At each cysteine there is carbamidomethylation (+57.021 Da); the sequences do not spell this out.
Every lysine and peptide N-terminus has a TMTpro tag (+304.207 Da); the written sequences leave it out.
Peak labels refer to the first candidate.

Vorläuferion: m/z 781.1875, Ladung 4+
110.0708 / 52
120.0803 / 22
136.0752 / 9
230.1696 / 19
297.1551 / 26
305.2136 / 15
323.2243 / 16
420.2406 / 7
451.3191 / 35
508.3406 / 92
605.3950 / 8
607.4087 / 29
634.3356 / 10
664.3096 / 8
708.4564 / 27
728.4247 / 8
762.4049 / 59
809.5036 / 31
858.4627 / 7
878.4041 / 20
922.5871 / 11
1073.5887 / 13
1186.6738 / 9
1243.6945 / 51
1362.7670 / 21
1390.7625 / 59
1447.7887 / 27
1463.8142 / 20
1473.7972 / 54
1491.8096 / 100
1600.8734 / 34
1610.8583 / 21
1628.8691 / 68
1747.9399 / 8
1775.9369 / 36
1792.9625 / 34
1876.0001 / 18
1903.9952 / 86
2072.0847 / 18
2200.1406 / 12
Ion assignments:
110.0708 → Imm-H
120.0803 → Imm-F
297.1551 → internal QPA
305.2136 → cleaved tag
420.2406 → b1
451.3191 → y1
508.3406 → y2
607.4087 → y3
708.4564 → y4
762.4049 → b4
809.5036 → y5
858.4627 → b5-NH3
922.5871 → y6
1073.5887 → b7
1186.6738 → b8
1243.6945 → b9
1362.7670 → a10
1390.7625 → b10
1463.8142 → a11
1473.7972 → b11-H2O
1491.8096 → b11
1600.8734 → a12
1610.8583 → b12-H2O
1628.8691 → b12
1747.9399 → a13
1775.9369 → b13
1876.0001 → a14
1903.9952 → b14
2072.0847 → b16
2200.1406 → b17
Peptide: DRADLPTLGFTHFQPAQLTTVGK - high, 99%
Modifications: only the fixed ones
Molecular formula: C129[13C]14H227N33[15N]4O40
Monoisotopic mass: 3120.7217 Da
Precursor error: -0.3 ppm
Intensity explained: 87%
Bonds covered: 17 of 22
Taxon: Mus musculus

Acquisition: The sample derives from Mus musculus. The sample: material: chondrocytes; extract: total protein (unenriched); fraction: 01. Digestion was done with trypsin. Note that the instrument was Orbitrap Fusion Lumos.